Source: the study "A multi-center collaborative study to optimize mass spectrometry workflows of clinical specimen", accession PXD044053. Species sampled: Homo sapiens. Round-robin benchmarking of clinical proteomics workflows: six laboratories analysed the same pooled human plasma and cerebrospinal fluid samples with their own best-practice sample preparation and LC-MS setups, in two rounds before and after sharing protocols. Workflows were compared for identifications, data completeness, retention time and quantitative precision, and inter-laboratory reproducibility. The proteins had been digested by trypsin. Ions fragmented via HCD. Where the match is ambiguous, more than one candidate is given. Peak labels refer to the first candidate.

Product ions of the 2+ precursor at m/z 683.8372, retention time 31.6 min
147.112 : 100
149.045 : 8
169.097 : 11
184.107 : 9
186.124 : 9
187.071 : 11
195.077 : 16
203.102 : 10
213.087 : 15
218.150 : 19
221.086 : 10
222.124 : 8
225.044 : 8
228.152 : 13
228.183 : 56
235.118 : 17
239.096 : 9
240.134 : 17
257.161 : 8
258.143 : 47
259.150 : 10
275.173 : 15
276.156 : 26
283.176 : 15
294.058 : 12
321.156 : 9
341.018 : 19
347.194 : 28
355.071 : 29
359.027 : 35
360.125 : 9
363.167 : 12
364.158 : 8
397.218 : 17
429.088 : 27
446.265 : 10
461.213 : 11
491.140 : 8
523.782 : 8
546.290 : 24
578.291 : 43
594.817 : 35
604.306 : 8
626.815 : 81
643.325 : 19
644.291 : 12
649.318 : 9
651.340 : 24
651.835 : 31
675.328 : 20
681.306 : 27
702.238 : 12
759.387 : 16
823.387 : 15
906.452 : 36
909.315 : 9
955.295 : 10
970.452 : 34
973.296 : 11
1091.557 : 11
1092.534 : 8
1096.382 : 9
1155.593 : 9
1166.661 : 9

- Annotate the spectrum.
  y1 147.112; a2 184.107; b2-NH3 195.077; y2-H2O 258.143; y2 276.156; y3 347.194; b3 397.218; y4 446.265; b7(2+) 461.213; y9-CH4SO(2+) 546.290; y9(2+) 578.291; y10-CH4SO(2+) 594.817; y10(2+) 626.815; precursor-CH4SO(2+) 651.835; precursor-NH3(2+) 675.328; y7-CH4SO 759.387; y7 823.387; y8 970.452; y9 1155.593

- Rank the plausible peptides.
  {"NPK(cam)FM(ox)ETVAEK": 0.90}

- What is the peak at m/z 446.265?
  The peak at m/z 446.265 is assigned to y4, which represents the last 4 residues (VAEK), charge 1+.

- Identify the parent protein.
  Clusterin (CLU, P10909), residues 427 to 437.

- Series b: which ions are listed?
  b3 and b7.

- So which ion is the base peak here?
  Ion: y1. m/z: 147.112. Corresponds to the last residue (K), charge 1+.